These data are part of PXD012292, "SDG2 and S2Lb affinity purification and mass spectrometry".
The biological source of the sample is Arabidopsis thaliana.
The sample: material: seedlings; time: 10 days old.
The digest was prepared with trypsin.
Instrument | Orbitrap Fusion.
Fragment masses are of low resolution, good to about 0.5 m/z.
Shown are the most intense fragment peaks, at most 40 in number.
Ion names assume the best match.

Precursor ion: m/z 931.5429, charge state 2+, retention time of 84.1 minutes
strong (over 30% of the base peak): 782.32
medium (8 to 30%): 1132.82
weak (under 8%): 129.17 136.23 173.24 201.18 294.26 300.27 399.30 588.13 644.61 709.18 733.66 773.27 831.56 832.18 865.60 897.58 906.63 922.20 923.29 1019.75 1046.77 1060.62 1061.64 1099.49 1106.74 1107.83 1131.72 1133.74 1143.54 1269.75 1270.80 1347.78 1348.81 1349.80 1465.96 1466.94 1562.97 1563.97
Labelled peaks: 782.32 = y14++; 201.18 = b2+; 1562.97 = y14+; 1563.97 = y14+ M+1; 1269.75 = y11+; 906.63 = y8+; 1465.96 = y13+; 1106.74 = y10+; 173.24 = a2+; 300.27 = b3+; 1466.94 = y13+ M+1; 733.66 = y13++; 1270.80 = y11+ M+1; 136.23 = Imm-Y; 1107.83 = y10+ M+1; 1019.75 = y9+; 129.17 = y1-H2O+
Hits:
1) SIVPPVYSIGPLHLLEK - good
Chemical formula: C89H144N20O23 | Calculated mass: 1861.0713 Da | Mass error: -0.0 ppm | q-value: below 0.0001 | Measured neutral mass: 1861.071 Da